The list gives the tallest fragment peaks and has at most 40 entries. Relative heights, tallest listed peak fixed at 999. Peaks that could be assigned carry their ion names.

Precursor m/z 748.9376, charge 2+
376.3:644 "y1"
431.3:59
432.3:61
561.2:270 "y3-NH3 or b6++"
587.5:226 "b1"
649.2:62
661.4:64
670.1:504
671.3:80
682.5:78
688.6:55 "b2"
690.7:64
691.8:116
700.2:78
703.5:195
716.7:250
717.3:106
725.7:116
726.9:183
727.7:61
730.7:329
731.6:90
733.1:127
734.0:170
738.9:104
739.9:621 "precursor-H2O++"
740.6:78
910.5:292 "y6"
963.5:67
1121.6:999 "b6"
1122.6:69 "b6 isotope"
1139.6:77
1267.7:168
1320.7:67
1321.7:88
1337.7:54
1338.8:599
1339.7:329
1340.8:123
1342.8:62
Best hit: (+229.16)-K(+229.16)TC(+57.02)ASDK(+229.16)
Reliability: 0.90
Close rivals: nothing close
PTMs: a TMT 6/10/11-plex tag on the N-terminus, a TMT 6/10/11-plex tag on K1, carbamidomethylation on C3 and a TMT 6/10/11-plex tag on K7
Theoretical neutral mass: 1495.8637 Da
Cleavages seen: 3 of 6
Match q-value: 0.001
Protein match: Unconventional myosin-Id (Myo1d, Q63357)
Location: 489-495
Measured neutral mass: 1495.861 Da
Stretches of unproven order: C3-D6

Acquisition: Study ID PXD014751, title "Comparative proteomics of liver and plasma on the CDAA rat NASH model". This sample is of Rattus norvegicus origin. Digest: trypsin. Spectra were acquired by CID fragmentation; the instrument was Orbitrap Fusion Lumos. Low-resolution MS/MS; allow 0.5 m/z on fragment masses.